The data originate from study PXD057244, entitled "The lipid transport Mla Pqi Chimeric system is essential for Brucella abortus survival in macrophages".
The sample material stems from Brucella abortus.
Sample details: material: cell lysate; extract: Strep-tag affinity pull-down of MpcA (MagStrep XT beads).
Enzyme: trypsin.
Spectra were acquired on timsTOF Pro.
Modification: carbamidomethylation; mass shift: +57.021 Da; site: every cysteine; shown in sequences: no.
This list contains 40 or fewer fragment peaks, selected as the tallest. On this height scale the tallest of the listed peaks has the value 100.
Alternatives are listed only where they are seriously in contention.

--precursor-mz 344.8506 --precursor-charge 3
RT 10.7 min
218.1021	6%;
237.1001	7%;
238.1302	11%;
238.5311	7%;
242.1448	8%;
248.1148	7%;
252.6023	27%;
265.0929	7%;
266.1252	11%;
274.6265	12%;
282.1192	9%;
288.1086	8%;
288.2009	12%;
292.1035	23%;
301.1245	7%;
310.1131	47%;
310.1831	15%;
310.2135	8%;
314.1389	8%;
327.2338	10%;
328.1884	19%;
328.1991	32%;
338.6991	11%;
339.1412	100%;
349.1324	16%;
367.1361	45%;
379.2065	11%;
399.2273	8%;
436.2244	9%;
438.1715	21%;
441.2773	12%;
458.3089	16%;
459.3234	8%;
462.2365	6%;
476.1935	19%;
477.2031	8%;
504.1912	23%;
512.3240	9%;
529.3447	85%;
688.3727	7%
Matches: {"HGDGHAIGLR": "99%"}
Molecular formula: C43H69N17O13
Theoretical neutral mass: 1031.5261 Da
Precursor error: +3.8 ppm
Share of listed intensity explained: 67%
Bonds covered: 5 of 9
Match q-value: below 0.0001
Protein match: Peptidase, M20/M25/M40 family (BruAb1_2012, Q57AM0)
Protein positions: 67-76
Taxon: Brucella abortus
Measured neutral mass: 1031.530 Da
Residues the ladder does not order: H1-D3, I7-G8, L9-R10
Assignments:
218.1021	6% (n/a);
237.1001	7% (n/a);
238.1302	11% (n/a);
238.5311	7% (n/a);
242.1448	8% (n/a);
248.1148	7% (n/a);
252.6023	27% (b5(2+));
265.0929	7% (n/a);
266.1252	11% (internal GHA);
274.6265	12% (n/a);
282.1192	9% (a3);
288.1086	8% (n/a);
288.2009	12% (y2);
292.1035	23% (b3-H2O);
301.1245	7% (n/a);
310.1131	47% (b3);
310.1831	15% (n/a);
310.2135	8% (n/a);
314.1389	8% (n/a);
327.2338	10% (n/a);
328.1884	19% (n/a);
328.1991	32% (y3-NH3);
338.6991	11% (n/a);
339.1412	100% (a4);
349.1324	16% (b4-H2O);
367.1361	45% (b4);
379.2065	11% (internal GHAI);
399.2273	8% (n/a);
436.2244	9% (n/a);
438.1715	21% (n/a);
441.2773	12% (y4-NH3);
458.3089	16% (y4);
459.3234	8% (n/a);
462.2365	6% (n/a);
476.1935	19% (n/a);
477.2031	8% (n/a);
504.1912	23% (b5);
512.3240	9% (y5-NH3);
529.3447	85% (y5);
688.3727	7% (n/a)